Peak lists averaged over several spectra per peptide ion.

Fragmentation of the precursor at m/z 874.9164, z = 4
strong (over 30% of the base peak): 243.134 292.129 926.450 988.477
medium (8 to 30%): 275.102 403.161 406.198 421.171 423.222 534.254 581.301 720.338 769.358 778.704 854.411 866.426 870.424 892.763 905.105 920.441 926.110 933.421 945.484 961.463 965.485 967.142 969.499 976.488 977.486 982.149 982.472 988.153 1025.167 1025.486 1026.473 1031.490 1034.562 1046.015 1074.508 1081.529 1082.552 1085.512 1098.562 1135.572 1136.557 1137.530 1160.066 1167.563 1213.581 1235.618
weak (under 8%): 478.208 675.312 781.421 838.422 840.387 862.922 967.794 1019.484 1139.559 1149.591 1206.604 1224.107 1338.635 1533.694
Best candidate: LEYQWTN[Deamidated]NIGDAHTIGTRPDN[Deamidated]GM[Oxidation]LSLGVSYR
P(correct): 0.50
Other possibilities: LEYQWTNN[Deamidated]IGDAHTIGTRPDN[Deamidated]GM[Oxidation]LSLGVSYR (0.45)
Too few site-determining ions to place the modification firmly.
From protein: Outer membrane protein A (ompA, P0A910); Species: Escherichia coli
Assignments under the best match: 243.13 = b2 | 292.13 = internal-YQ | 403.16 = internal-WTN[Deamidated] | 406.20 = b3 | 421.17 = internal-EYQ | 478.21 = internal-YQW | 534.25 = b4 | 581.30 = y5 | 720.34 = b5 | 778.70 = y22^3 | 781.42 = y7 | 838.42 = y16-64^2 | 854.41 = y24^3 | 870.42 = y16^2 | 892.76 = y25^3 | 926.45 = y26^3 | 945.48 = y18-64^2 | 977.49 = y18^2 | 988.48 = y27^3 | 1034.56 = y10-64 | 1046.02 = y19^2 | 1081.53 = y20^2 | 1085.51 = y29^3 | 1098.56 = y10 | 1135.57 = y22-64^2 | 1149.59 = y11-64 | 1167.56 = y22^2 | 1213.58 = y11 | 1224.11 = y23^2 | 1338.64 = y25^2

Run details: Organism of origin: Escherichia coli. Fragmentation was carried out by HCD.